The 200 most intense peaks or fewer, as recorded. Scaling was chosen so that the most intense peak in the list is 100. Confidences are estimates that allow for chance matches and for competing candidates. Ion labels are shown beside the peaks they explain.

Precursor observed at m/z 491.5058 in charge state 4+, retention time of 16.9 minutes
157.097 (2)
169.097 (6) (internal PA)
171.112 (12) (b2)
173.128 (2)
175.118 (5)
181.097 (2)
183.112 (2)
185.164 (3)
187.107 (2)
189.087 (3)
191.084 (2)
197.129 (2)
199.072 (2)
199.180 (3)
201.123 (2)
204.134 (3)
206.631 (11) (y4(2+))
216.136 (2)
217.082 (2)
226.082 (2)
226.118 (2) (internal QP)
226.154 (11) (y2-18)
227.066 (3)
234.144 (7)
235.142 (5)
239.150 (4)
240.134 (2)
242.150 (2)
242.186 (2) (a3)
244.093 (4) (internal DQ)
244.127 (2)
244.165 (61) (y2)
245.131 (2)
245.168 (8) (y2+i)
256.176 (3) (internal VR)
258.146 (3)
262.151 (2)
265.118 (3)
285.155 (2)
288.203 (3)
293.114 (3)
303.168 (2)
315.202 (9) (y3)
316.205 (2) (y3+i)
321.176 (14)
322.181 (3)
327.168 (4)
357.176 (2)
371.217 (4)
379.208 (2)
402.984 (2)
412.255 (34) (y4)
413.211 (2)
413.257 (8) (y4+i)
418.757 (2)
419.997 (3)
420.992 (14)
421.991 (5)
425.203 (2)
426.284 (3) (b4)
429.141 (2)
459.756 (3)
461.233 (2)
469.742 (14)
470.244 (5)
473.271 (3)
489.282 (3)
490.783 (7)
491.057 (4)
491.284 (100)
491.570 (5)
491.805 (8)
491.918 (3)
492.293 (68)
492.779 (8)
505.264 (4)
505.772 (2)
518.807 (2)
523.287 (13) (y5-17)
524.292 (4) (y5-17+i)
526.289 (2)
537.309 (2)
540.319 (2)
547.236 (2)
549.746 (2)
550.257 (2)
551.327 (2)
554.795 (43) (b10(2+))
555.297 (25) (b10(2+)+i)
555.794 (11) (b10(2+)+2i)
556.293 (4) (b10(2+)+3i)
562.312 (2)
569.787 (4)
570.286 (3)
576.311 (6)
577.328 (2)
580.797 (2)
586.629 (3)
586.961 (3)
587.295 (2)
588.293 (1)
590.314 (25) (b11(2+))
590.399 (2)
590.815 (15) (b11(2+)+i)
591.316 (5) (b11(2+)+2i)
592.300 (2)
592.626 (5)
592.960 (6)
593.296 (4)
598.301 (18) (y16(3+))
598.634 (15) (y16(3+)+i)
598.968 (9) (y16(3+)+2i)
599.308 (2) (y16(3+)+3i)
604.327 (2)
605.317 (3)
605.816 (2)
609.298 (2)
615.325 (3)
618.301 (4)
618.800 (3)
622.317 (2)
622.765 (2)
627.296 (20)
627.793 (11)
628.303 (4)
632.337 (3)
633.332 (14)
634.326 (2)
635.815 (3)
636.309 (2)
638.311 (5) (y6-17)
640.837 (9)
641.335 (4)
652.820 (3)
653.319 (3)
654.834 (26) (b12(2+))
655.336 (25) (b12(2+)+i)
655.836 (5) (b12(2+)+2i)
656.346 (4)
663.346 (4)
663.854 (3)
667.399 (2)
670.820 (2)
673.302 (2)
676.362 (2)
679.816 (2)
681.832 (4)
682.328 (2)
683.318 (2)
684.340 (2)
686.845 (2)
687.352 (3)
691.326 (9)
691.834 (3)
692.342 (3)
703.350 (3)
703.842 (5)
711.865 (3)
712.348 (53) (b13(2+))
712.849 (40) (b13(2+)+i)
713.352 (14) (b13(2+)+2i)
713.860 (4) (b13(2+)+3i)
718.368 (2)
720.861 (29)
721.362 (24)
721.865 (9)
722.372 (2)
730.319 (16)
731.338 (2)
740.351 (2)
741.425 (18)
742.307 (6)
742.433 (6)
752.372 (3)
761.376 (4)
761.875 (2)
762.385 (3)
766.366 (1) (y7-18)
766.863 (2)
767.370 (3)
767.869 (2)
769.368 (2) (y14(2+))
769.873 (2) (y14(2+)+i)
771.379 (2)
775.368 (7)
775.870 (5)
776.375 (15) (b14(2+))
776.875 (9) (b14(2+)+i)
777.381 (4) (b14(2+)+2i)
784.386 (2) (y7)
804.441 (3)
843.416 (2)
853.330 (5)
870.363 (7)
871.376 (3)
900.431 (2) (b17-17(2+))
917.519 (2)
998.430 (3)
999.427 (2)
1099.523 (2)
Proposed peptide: GLVRPAERNDAEDQPAPK
Probability: 0.99
Calculated mass: 1961.9919 Da
Error: +1.1 ppm
Share of listed intensity explained: 42%
Cleavages seen: 9 of 17
Precursor neutral mass: 1961.994 Da
Residues whose order the peaks leave open: G1-L2, V3-R4, P5-D10, P17-K18

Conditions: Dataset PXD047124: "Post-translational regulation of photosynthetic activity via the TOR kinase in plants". Sample from Nicotiana benthamiana. Experimental condition: material: leaf. Cleavage enzyme: trypsin. Spectra from Q Exactive, fragmentation method HCD.